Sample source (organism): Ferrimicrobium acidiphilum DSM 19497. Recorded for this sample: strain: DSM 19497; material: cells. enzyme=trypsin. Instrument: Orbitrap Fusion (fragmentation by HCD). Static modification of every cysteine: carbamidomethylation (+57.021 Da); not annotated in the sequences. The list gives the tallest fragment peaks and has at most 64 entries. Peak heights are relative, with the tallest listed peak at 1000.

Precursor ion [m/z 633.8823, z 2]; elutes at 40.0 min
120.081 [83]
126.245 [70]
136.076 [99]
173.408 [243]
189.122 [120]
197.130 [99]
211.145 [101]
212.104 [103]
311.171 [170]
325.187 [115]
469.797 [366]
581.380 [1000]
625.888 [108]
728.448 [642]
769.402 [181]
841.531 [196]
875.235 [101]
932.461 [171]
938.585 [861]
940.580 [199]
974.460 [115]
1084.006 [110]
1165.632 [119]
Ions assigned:
| m/z | ion |
|---|---|
| 581.380 | y5 |
| 728.448 | y6 |
| 841.531 | y7 |
| 938.585 | y8 |
| 469.797 | y8^2 |
| 197.130 | b2-18 |
| 311.171 | b3-18 |
| 211.145 | internal-PL |
| 212.104 | internal-NP |
| 325.187 | internal-NPL |
| 120.081 | immonium F |
Assignment: LTNPLFPPIVR
Match confidence: 0.90
Modified residues: none; Molecular formula: C61H99N15O14; Share of listed intensity explained: 70%; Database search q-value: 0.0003; From protein: Ribose operon repressor (rbsR, A0A0D8FWG8); Taxon: Ferrimicrobium acidiphilum; Precursor neutral mass: 1265.750 Da; Termini: one end was not made by the enzyme; Stretches of unproven order: L1-N3, P7-R11